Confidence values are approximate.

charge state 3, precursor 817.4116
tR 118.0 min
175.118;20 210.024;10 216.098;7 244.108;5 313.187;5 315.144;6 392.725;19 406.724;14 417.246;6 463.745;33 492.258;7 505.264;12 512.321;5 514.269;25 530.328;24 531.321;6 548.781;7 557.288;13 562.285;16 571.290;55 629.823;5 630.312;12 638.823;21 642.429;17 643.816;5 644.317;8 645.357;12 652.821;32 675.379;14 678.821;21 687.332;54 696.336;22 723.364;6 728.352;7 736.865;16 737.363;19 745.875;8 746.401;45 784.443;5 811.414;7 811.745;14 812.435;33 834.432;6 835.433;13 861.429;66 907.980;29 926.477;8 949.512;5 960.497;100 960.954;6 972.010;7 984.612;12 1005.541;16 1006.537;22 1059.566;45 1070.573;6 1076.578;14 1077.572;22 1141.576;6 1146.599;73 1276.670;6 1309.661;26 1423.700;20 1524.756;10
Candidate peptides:
  LLREYHNTNYSVVDTDLIER	0.99
PTMs: none
Precursor mass error: -4.4 ppm
Bond coverage: 15 of 19
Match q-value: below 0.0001
Source protein: L-ornithine N(5)-monooxygenase (pvdA, Q51548)
Residues: 276-295
Organism: Pseudomonas aeruginosa
Neutral mass: 2449.213 Da
Assigned peaks:
175.118;20(y1) 210.024;10(?) 216.098;7(int(NT)) 244.108;5(?) 313.187;5(?) 315.144;6(?) 392.725;19(?) 406.724;14(b6²⁺) 417.246;6(y3) 463.745;33(b7²⁺) 492.258;7(?) 505.264;12(b8-H2O²⁺) 512.321;5(b4) 514.269;25(b8²⁺) 530.328;24(y4) 531.321;6(?) 548.781;7(?) 557.288;13(?) 562.285;16(b9-H2O²⁺) 571.290;55(b9²⁺) 629.823;5(?) 630.312;12(?) 638.823;21(?) 642.429;17(?) 643.816;5(b10-H2O²⁺) 644.317;8(?) 645.357;12(y5) 652.821;32(b10²⁺) 675.379;14(b5) 678.821;21(?) 687.332;54(b11-H2O²⁺) 696.336;22(b11²⁺) 723.364;6(?) 728.352;7(?) 736.865;16(b12-H2O²⁺) 737.363;19(b12-NH3²⁺) 745.875;8(b12²⁺) 746.401;45(y6) 784.443;5(a6) 811.414;7(precursor-H2O³⁺) 811.745;14(precursor-NH3³⁺) 812.435;33(b6) 834.432;6(?) 835.433;13(?) 861.429;66(y7) 907.980;29(?) 926.477;8(b7) 949.512;5(?) 960.497;100(y8) 960.954;6(b16²⁺) 972.010;7(?) 984.612;12(?) 1005.541;16(?) 1006.537;22(?) 1059.566;45(y9) 1070.573;6(?) 1076.578;14(?) 1077.572;22(?) 1141.576;6(b9) 1146.599;73(y10) 1276.670;6(?) 1309.661;26(y11) 1423.700;20(y12) 1524.756;10(y13)

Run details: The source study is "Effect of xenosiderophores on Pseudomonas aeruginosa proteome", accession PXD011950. The biological source of the sample is Pseudomonas aeruginosa PAO1. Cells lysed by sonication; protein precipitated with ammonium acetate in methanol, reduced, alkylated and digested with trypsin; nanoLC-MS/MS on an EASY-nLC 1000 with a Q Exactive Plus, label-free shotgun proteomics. Conditions of this sample: strain: PAO1; material: cell lysate; medium: iron-starvation medium. Digestion protease: trypsin.